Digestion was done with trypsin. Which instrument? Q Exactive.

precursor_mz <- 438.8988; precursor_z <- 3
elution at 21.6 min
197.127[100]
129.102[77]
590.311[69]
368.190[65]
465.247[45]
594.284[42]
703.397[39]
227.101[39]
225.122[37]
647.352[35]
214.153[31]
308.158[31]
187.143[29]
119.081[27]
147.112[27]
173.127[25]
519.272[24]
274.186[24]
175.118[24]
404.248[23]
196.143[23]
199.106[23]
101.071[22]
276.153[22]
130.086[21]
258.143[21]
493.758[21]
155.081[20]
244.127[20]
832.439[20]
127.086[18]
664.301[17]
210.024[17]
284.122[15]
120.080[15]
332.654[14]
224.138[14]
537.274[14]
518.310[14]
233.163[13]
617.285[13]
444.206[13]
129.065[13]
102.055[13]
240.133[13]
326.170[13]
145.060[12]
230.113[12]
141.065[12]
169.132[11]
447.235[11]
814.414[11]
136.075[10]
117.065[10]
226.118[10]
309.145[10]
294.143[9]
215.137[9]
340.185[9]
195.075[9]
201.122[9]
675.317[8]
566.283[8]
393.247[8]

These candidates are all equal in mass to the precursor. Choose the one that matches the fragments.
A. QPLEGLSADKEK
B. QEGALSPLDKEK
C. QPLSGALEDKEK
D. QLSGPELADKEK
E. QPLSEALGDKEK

Answer: D

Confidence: 99%
Peak assignments:
  129.102 y1-H2O
  590.311 y5
  368.190 b4-H2O
  465.247 y8 2+
  594.284 b6-H2O
  703.397 y6
  225.122 b2-NH3
  214.153 a2
  147.112 y1
  519.272 y4
  404.248 y3
  101.071 a1
  276.153 y2
  130.086 y1-NH3
  258.143 y2-H2O
  493.758 y9 2+
  832.439 y7
  284.122 GPE internal
  224.138 b2-H2O
  537.274 y10 2+
  444.206 ADKE internal
  102.055 imm(E)
  340.185 PEL internal